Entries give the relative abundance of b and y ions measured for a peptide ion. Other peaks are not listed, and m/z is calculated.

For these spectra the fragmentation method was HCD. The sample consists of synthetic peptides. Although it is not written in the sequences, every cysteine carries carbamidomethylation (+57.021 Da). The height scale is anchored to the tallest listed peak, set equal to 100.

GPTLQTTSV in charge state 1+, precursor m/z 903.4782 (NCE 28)
155.08 12 b2
205.12 15 y2
256.13 66 b3
306.17 9 y3
369.21 55 b4
407.21 14 y4
497.27 100 b5
535.27 71 y5
598.32 66 b6
648.36 18 y6
699.37 48 b7
786.40 30 b8
846.46 5 y8

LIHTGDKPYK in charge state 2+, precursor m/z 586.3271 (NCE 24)
147.11 5 y1
227.18 4 b2
364.23 19 b3
407.23 7 y3
465.28 5 b4
473.24 100 y8^2
513.27 2 b9^2
529.79 13 y9^2
535.32 13 y4
637.33 8 b6
707.37 8 y6
765.43 5 b7
808.42 25 y7
945.48 12 y8
1025.54 5 b9

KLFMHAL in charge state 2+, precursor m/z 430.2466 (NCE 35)
132.10 25 y1
203.14 27 y2
242.19 7 b2
329.18 55 b5^2
340.20 100 y3
364.70 7 b6^2
389.25 5 b3
471.24 23 y4
520.30 38 b4
618.31 47 y5
657.35 26 b5
728.39 4 b6
731.39 30 y6

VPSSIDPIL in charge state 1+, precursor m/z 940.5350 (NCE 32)
197.13 16 b2
245.19 5 y2
284.16 10 b3
342.24 34 y3
371.19 19 b4
457.27 16 y4
484.28 12 b5
599.30 100 b6
696.36 4 b7
809.44 10 b8
841.47 10 y8

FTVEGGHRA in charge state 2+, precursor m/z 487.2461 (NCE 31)
246.16 4 y2
249.12 27 b2
313.65 7 y6^2
363.19 18 y7^2
383.21 5 y3
413.71 11 y8^2
440.24 8 y4
497.26 78 y5
626.30 100 y6
725.37 86 y7
826.42 29 y8

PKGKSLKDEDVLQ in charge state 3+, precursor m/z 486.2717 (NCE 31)
147.08 100 y1
226.15 15 b2
260.16 17 y2
283.18 2 b3
411.27 3 b4
427.76 2 b8^2
492.28 3 b9^2
498.30 1 b5
549.79 28 b10^2
599.33 78 b11^2
611.39 4 b6
655.87 34 b12^2
739.48 3 b7
854.51 1 b8
983.55 2 b9
1098.58 2 b10
1197.65 3 b11

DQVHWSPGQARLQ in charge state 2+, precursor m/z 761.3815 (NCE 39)
147.08 11 y1
244.09 96 b2
260.16 6 y2
343.16 13 b3
385.22 3 y7^2
416.26 5 y3
480.22 43 b4
487.30 6 y4
590.30 6 y10^2
615.36 2 y5
666.30 5 b5
672.38 9 y6
753.33 4 b6
769.43 81 y7
856.46 100 y8
1042.54 79 y9
1179.60 19 y10
1278.67 2 y11

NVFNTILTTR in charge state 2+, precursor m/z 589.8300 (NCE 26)
175.12 1 y1
214.12 38 b2
276.17 2 y2
361.19 12 b3
377.21 8 y3
475.23 2 b4
483.27 5 y8^2
490.30 17 y4
576.28 3 b5
603.38 12 y5
689.36 2 b6
704.43 17 y6
802.45 1 b7
818.47 36 y7
965.54 100 y8

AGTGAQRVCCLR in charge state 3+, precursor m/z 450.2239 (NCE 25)
129.07 6 b2
175.12 2 y1
230.11 4 b3
432.22 5 y6^2
448.23 2 y3
496.25 21 y7^2
531.77 27 y8^2
560.28 100 y9^2
608.26 3 y4
610.80 39 y10^2
639.31 46 y11^2
707.33 1 y5

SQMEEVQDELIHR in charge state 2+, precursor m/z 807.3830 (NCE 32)
175.12 33 y1
216.10 100 b2
312.18 31 y2
347.14 17 b3
425.26 16 y3
455.74 2 y7^2
476.18 11 b4
538.35 16 y4
569.80 4 y9^2
605.22 9 b5
634.32 3 y10^2
667.39 32 y5
699.84 8 y11^2
704.29 5 b6
782.42 32 y6
910.47 66 y7
1009.54 55 y8
1076.42 2 b9
1138.59 49 y9
1267.63 45 y10
1398.67 51 y11

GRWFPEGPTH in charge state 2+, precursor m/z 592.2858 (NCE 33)
156.08 100 y1
214.13 5 b2
257.12 4 y2
354.18 3 y3
400.21 2 b3
411.20 16 y4
415.70 4 b7^2
547.28 16 b4
637.29 18 y6
644.33 3 b5
773.37 24 b6
784.36 5 y7
830.39 28 b7
927.45 2 b8
970.44 3 y8
1028.49 24 b9

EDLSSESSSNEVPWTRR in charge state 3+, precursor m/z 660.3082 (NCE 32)
175.12 17 y1
245.08 22 b2
358.16 4 b3
358.20 5 y5^2
407.74 6 y6^2
445.19 1 b4
472.26 2 y7^2
529.28 3 y8^2
572.80 6 y9^2
616.31 16 y10^2
659.83 100 y11^2
724.35 33 y12^2
767.87 79 y13^2
811.38 92 y14^2
867.92 22 y15^2
925.44 8 y16^2